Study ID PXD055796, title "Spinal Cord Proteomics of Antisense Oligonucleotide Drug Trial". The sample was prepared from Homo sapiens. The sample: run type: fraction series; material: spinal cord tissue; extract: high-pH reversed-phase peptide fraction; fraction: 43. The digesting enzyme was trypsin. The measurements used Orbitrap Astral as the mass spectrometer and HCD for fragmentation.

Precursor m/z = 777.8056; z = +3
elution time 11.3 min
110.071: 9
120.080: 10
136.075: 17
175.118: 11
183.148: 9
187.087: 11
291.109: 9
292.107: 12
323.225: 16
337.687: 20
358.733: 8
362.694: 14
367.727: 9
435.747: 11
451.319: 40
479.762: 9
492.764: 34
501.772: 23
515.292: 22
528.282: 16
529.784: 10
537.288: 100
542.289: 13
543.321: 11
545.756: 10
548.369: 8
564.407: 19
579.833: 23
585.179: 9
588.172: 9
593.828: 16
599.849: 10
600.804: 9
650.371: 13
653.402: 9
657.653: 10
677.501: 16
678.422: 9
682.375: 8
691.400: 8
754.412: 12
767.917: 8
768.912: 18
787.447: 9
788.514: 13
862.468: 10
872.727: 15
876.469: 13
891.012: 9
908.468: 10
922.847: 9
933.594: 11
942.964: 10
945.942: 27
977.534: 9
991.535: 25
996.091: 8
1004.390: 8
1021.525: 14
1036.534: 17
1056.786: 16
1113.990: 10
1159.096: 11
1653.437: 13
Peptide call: [TMTpro]-THMLTNAILVQQIIK[TMTpro] - 99%
Modifications: a TMTpro tag on the N-terminus and a TMTpro tag on K15 | Formula: C93[13C]14H185N23[15N]4O27S | Theoretical neutral mass: 2330.4005 Da | Explained intensity: 39% | Bond coverage: 11 of 14 | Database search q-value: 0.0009 | Source protein: Testis-expressed protein 10 (TEX10, Q9NXF1) | Protein's organism: Homo sapiens | Measured neutral mass: 2330.395 Da
Fragment ions:
| m/z | ion |
|---|---|
| 110.071 | H immonium |
| 337.687 | b3^2+ |
| 435.747 | b5-18^2+ |
| 451.319 | y1 |
| 492.764 | b6-18^2+ |
| 501.772 | b6^2+ |
| 528.282 | b7-18^2+ |
| 537.288 | b7^2+ |
| 543.321 | b2 |
| 564.407 | y2 |
| 593.828 | b8^2+ |
| 650.371 | b9^2+ |
| 677.501 | y3 |
| 691.400 | b10-17^2+ |
| 787.447 | b4 |
| 788.514 | y4-17 |
| 933.594 | y5 |